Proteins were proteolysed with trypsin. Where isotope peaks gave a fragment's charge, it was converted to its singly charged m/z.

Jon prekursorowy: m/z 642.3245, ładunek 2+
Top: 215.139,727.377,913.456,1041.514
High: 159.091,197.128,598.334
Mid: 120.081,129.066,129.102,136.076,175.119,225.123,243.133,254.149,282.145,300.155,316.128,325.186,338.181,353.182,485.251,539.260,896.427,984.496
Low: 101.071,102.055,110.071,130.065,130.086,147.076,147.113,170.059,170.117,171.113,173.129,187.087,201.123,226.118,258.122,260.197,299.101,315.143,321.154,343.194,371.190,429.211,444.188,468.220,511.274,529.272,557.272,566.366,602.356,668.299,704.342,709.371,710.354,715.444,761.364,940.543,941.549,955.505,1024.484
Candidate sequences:
1. EIGAWELFYR (secure, 99%)
Chemical formula: C62H86N14O16
Explained intensity: 84%
Bond coverage: 8 of 9
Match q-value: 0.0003
Order not fixed by the main ion series: E1-I2
Marked peaks: 175.119: y1 | 338.181: y2 | 485.251: y3 | 598.334: y4 | 727.377: y5 | 913.456: y6 | 984.496: y7 | 1041.514: y8 | 243.133: b2 | 300.155: b3 | 371.190: b4 | 557.272: b5 | 321.154: y2-NH3 | 468.220: y3-NH3 | 709.371: y5-H2O | 710.354: y5-NH3 | 896.427: y6-NH3 | 1024.484: y8-NH3 | 225.123: b2-H2O | 282.145: b3-H2O | 353.182: b4-H2O | 539.260: b5-H2O | 668.299: b6-H2O | 102.055: a1 | 215.139: a2 | 529.272: a5 | 101.071: GA-CO internal | 129.066: GA internal | 171.113: IG internal | 258.122: AW internal | 315.143: GAW internal | 316.128: WE internal | 429.211: WEL internal | 444.188: GAWE internal | 120.081: imm F | 136.076: imm Y | 159.091: imm W